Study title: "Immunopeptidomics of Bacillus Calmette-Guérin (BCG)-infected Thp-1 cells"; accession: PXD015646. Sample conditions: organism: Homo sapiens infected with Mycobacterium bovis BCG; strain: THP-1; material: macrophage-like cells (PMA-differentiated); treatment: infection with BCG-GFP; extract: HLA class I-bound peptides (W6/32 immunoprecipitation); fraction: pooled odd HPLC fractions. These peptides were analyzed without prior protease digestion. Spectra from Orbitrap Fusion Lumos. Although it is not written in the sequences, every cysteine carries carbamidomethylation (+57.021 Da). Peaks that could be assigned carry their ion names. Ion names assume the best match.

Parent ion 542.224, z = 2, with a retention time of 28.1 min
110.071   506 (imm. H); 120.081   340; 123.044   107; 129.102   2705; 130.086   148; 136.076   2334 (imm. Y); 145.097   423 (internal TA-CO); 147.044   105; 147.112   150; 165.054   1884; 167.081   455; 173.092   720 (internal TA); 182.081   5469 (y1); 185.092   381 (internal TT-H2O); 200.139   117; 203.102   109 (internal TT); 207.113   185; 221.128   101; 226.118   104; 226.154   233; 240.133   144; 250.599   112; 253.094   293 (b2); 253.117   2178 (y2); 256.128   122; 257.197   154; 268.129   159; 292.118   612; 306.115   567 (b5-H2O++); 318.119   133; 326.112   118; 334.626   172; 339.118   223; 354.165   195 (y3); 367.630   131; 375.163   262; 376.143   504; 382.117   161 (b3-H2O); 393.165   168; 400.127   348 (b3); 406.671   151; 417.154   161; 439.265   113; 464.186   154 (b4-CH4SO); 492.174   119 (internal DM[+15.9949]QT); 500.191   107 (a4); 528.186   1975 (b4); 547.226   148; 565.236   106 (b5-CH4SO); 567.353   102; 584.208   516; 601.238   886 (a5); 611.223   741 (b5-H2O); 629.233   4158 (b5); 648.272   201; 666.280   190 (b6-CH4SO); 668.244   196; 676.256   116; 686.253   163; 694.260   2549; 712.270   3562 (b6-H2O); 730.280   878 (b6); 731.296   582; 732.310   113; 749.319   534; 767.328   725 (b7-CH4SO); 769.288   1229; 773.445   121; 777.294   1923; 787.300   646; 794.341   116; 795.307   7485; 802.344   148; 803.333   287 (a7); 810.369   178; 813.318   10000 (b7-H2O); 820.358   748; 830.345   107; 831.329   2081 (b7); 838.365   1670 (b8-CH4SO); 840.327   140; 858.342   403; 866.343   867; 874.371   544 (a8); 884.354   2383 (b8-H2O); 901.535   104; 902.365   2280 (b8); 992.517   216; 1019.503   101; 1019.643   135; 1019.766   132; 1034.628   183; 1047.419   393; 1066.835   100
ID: HDM[+15.9949]QTTTAY (firm)
Modified residues: oxidation on M3
Chemical formula: C44H66N12O18S
Bond coverage: 7 of 8
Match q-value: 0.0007
Protein: Tumor protein D53 (TPD52L1, Q16890)
Precursor neutral mass: 1082.433 Da
Residues whose order the peaks leave open: H1-D2